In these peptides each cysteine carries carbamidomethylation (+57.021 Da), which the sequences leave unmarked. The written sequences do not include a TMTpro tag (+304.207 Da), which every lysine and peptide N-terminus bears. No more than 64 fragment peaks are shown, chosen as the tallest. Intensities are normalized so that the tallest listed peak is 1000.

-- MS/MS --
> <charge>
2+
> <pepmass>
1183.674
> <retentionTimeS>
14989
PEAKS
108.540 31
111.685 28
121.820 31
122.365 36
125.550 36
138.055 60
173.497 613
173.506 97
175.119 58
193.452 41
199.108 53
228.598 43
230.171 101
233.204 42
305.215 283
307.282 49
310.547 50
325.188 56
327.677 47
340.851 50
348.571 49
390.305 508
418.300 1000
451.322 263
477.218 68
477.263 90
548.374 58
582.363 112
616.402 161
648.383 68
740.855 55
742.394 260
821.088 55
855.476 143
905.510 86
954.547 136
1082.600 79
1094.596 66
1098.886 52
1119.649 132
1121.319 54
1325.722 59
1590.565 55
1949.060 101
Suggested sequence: IPTPLNTSGVQVICMK, probability 99%
Intensity explained: 58%
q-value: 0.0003
Protein match: AP-2 complex subunit mu (Ap2m1, P84091)
Residues: 324-339
Protein's organism: Mus musculus
Observed mass: 2365.333 Da
Matched peaks: b1 at 418.300 | a1 at 390.305 | whole tag at 305.215 | y1 at 451.322 | y3 at 742.394 | b3 at 616.402 | y4 at 855.476 | y5 at 954.547 | y2 at 582.363 | y15 at 1949.060 | y6 at 1082.600 | y9 at 1325.722 | internal PLN at 325.188 | internal PT at 199.108

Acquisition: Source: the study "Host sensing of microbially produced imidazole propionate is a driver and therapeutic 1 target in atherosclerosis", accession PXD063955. The sample was sourced from Mus musculus. The digest was prepared with trypsin. Fragmentation by HCD; spectra measured on Orbitrap Fusion.